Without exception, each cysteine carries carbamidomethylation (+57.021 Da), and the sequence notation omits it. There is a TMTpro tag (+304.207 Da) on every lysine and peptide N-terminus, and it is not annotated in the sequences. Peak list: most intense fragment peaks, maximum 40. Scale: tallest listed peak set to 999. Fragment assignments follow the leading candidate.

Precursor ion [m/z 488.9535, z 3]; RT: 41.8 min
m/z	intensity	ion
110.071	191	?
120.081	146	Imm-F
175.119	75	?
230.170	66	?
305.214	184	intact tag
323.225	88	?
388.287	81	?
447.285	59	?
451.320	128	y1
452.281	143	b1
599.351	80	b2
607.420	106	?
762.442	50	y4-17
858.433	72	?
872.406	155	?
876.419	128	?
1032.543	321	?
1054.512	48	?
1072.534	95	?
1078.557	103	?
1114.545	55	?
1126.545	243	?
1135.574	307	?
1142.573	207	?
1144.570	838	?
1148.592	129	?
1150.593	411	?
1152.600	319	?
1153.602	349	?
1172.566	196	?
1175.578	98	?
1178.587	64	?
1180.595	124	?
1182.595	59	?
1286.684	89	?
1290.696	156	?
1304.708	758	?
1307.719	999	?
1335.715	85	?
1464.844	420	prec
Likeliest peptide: FFSRGDK
Conf.: 0.90
Modified residues: only the fixed ones | Calculated mass: 1463.8382 Da | Bonds covered: 3 of 6 | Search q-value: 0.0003 | Organism: Rattus norvegicus | Stretches of unproven order: S3-D6

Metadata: The sample was taken from Rattus norvegicus. Conditions of this sample: material: hippocampus; time: aged (70 weeks old at start); tmt mix: ethanol gavage and water gavage rats; fraction: 18. Proteins were cut into peptides with trypsin. Data acquired on Q Exactive HF.